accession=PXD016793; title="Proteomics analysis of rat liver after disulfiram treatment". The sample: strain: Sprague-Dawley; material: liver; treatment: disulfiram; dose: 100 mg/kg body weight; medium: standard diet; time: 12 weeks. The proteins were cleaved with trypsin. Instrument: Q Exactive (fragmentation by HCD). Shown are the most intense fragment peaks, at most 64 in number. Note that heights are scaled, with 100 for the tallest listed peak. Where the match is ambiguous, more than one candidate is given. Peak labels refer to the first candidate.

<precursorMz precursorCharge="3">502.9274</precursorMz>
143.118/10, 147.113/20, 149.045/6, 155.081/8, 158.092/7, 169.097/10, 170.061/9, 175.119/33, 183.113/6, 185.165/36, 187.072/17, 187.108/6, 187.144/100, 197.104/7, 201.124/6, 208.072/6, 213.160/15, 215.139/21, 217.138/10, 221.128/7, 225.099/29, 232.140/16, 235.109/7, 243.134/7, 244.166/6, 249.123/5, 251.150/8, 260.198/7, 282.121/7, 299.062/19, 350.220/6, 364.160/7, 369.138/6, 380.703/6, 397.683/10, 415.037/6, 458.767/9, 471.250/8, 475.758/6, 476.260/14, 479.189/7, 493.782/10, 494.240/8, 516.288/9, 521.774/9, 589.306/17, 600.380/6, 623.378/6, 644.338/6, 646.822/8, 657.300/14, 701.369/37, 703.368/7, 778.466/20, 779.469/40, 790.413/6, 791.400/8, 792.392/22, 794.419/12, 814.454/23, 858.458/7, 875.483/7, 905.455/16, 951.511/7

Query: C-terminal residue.
R (arginine).

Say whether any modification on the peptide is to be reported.
No modification to report.

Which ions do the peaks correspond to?
158.092 → y1-17
175.119 → y1
187.144 → a2
215.139 → b2
364.160 → int(PEH)
476.260 → y9^2+
479.189 → int(DPEH)
516.288 → y5
589.306 → y11^2+
646.822 → y12^2+
701.369 → y7
703.368 → y13^2+
814.454 → y8
951.511 → y9

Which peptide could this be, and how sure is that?
TLDPEHLGQGGVQR - 0.99

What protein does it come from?
Complement C3 (C3, A6KQR3), residues 946 to 959.